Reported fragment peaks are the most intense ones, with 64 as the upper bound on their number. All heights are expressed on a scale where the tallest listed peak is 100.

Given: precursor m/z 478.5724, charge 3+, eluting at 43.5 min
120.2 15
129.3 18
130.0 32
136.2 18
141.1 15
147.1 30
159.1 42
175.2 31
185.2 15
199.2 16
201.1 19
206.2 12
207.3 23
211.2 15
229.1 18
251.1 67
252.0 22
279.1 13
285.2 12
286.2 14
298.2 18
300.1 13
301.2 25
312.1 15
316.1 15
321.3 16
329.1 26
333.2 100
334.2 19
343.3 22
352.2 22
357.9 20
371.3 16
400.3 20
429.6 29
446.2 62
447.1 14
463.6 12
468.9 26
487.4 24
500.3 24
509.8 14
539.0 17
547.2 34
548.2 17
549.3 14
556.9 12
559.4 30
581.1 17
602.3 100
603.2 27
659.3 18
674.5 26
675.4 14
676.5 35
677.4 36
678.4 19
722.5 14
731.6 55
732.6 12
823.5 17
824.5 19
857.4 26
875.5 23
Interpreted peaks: 129.3 (b1 or y1-H2O); 147.1 (y1); 159.1 (immonium W); 285.2 (b2); 333.2 (y2); 352.2 (b6 2+); 400.3 (b3); 446.2 (y3); 447.1 (y3 isotope); 487.4 (b4); 559.4 (y4); 602.3 (b5); 603.2 (b5 isotope); 674.5 (y5); 675.4 (y5 isotope); 731.6 (y6); 732.6 (y6 isotope); 875.5 (b8)
Match: (cam)-ARDSDTGDLLWK
Confidence: medium, 70%
Lower-ranked matches: n/a
Neutral mass: 1432.695 Da

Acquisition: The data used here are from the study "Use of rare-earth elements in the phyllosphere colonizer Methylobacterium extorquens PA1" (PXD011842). Sample origin: Methylorubrum extorquens PA1. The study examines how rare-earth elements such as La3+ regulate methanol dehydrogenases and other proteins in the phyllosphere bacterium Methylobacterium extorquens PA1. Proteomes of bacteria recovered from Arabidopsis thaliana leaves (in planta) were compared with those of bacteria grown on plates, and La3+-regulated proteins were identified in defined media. Recorded for this sample: strain: PA1; material: bacterial cells. The protein sample was treated with trypsin for digestion. Mass spectrometer: Orbitrap Fusion. Fragmentation method: HCD. Low-resolution MS/MS; allow 0.5 m/z on fragment masses.